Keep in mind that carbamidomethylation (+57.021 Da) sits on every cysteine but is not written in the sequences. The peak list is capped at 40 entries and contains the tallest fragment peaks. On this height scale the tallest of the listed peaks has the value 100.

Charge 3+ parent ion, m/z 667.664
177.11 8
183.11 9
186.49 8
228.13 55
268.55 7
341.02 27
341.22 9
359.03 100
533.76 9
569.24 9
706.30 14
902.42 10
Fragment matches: 569.24 is y4; 706.30 is y5; 902.42 is y7; 228.13 is b2; 341.22 is b3
Candidate: INILGEKDDTPVHFCDK (fairly confident)
Mods: only the fixed ones; Explained intensity: 37%; Bond coverage: 5 of 16; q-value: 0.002; Precursor neutral mass: 1999.970 Da

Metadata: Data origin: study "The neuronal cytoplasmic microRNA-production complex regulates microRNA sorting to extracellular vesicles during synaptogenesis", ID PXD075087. The specimen is from Rattus norvegicus. Sample conditions: material: primary embryonic neurons; time: 7 days in vitro; treatment: TRBP antibody immunoprecipitation. Digestion of the proteins employed trypsin. Instrument for these spectra: Q Exactive Plus.